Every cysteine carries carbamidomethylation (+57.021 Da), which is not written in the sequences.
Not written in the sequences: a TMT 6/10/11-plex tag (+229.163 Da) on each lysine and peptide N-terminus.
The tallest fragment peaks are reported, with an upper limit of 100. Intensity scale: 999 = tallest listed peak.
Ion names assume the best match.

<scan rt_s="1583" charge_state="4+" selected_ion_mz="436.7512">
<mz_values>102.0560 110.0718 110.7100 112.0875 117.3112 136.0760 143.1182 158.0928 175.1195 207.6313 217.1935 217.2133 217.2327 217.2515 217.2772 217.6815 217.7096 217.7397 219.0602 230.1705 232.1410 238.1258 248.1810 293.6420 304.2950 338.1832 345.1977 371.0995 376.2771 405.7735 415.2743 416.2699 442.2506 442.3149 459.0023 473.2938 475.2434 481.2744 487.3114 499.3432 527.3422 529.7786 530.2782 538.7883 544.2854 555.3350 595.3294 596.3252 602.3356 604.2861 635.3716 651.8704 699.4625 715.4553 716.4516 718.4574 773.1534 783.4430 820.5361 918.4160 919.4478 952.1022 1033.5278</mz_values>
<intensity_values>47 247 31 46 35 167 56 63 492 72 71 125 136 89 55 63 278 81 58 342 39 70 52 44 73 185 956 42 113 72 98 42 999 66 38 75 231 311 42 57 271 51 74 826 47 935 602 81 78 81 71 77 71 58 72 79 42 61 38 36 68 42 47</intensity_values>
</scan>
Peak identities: 442.2506 is b2, 345.1977 is b1, 555.3350 is b3, 538.7883 is y6 2+, 595.3294 is y7 2+, 175.1195 is y1, 230.1705 is intact tag, 481.2744 is y5 2+, 527.3422 is a3, 110.0718 is imm. H, 475.2434 is y3, 338.1832 is y2, 136.0760 is imm. Y, 604.2861 is y4, 602.3356 is int DKE, 651.8704 is y8 2+, 473.2938 is int DK, 530.2782 is y6-NH3 2+, 635.3716 is b7 2+, 699.4625 is int LIDK, 238.1258 is y3 2+, 158.0928 is y1-NH3, 783.4430 is b5, 529.7786 is y6-H2O 2+, 102.0560 is imm. E, 112.0875 is imm. R-NH3, 293.6420 is y4-H2O 2+, 487.3114 is int KE
Best match: DPLIDKEHYR
Confidence in the match: near certain
Calculated mass: 1742.9721 Da; Error: +2.0 ppm; Cleavages seen: 9 of 9; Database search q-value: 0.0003; Protein match: Small ribosomal subunit protein uS7m (Mrps7, Q5I0K8); Order not shown by the fragments: none

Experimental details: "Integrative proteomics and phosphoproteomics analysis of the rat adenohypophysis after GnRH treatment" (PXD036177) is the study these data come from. Source species: Rattus norvegicus. Sample details: material: adenohypophysis; multiplexed conditions: negative control and GnRH (gonadorelin) treated. Proteins were subjected to digestion with trypsin. The peptide ions were fragmented by HCD; the mass spectrometer was Q Exactive HF.